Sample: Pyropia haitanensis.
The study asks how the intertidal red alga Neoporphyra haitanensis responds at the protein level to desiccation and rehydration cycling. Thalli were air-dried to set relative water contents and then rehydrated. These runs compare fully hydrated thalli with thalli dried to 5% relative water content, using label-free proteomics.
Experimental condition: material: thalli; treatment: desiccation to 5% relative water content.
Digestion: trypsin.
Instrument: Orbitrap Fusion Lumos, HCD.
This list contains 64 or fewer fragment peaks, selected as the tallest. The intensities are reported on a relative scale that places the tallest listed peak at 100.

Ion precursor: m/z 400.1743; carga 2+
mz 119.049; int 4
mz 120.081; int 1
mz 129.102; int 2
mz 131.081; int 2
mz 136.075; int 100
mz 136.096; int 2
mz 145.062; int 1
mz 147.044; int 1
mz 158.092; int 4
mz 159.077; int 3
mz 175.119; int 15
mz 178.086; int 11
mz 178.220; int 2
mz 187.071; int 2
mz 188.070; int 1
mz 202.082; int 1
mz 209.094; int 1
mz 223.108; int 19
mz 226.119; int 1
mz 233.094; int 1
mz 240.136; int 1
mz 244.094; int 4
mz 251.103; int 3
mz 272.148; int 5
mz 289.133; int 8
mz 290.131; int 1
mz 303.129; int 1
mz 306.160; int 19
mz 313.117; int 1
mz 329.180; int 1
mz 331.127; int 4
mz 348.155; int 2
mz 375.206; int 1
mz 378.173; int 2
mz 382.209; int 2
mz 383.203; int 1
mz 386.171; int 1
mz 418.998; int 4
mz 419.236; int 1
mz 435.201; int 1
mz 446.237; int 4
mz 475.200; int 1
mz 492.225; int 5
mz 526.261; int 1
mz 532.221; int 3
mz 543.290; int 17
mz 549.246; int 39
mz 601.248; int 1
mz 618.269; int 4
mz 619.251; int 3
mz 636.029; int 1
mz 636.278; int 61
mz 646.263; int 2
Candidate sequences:
1. YSGGEMR	99%
PTMs: none
Formula: C32H50N10O12S
Theoretical neutral mass: 798.3330 Da
Error: +1.3 ppm
Matched intensity: 79%
Cleavages seen: 6 of 6
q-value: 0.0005
Source protein: Ferredoxin--nitrite reductase, chloroplastic (NiR, A0AAT9H848)
Position in protein: 432-438
Precursor neutral mass: 798.334 Da
Residues the ladder does not order: none
Ions assigned: imm Y 136.075 | int SG 145.062 | y1-NH3 158.092 | int GE-CO 159.077 | y1 175.119 | int GE 187.071 | int SGG 202.082 | a2 223.108 | b2-H2O 233.094 | int GGE 244.094 | b2 251.103 | y2-NH3 289.133 | y2 306.160 | int SGGE 331.127 | y3 435.201 | y4-NH3 475.200 | y4 492.225 | y5-NH3 532.221 | y5 549.246 | y6-H2O 618.269 | y6-NH3 619.251 | y6 636.278